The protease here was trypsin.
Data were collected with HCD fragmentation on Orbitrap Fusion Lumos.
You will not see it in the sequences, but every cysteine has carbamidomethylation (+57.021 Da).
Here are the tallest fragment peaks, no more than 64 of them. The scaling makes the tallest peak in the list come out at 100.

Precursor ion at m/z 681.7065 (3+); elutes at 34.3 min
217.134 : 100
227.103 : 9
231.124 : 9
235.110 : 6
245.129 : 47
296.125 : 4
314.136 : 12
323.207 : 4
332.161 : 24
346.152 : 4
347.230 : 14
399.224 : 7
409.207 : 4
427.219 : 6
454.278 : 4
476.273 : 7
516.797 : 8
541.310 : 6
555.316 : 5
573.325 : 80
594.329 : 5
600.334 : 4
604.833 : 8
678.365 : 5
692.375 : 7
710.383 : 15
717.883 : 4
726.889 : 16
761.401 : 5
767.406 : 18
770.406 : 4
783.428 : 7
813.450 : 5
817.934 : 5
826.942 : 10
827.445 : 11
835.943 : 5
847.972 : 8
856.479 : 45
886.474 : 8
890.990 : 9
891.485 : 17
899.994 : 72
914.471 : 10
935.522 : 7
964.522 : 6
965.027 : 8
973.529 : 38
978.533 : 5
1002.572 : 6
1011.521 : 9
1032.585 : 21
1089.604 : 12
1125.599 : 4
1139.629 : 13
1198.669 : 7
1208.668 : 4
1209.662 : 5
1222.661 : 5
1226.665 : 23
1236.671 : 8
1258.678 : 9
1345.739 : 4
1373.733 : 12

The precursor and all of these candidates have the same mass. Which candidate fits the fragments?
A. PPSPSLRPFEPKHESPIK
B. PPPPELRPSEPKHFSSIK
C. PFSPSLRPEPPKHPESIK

The answer is C. Matched b and y ion counts: 4 for A, 2 for B and 13 for C.

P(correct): 99%
Assignments:
* 347.23 = y3 +SIK
* 476.27 = y4 +E
* 573.33 = y5 +P
* 710.38 = y6 +H
* 1032.59 = y9 +PPK
* 516.80 = y9++
* 1258.68 = y11 +PE
* 856.48 = y15++
* 899.99 = y16++ +S
* 600.33 = y16+++
* 973.53 = y17++ +F
* 245.13 = b2 +PF
* 332.16 = b3 +S
* 1011.52 = b9
* 555.32 = y5-H2O
* 692.38 = y6-H2O
* 847.97 = y15-NH3++
* 890.99 = y16-H2O++
* 891.49 = y16-NH3++
* 964.52 = y17-H2O++
* 726.89 = b13-H2O++
* 217.13 = a2
* 227.10 = PE internal
* 235.11 = FS internal
* 296.13 = PES-H2O internal
* 314.14 = PES internal
* 323.21 = PPK internal
* 427.22 = PESI internal
* 454.28 = PSLR internal
* 965.03 = y17-H2O++ isotope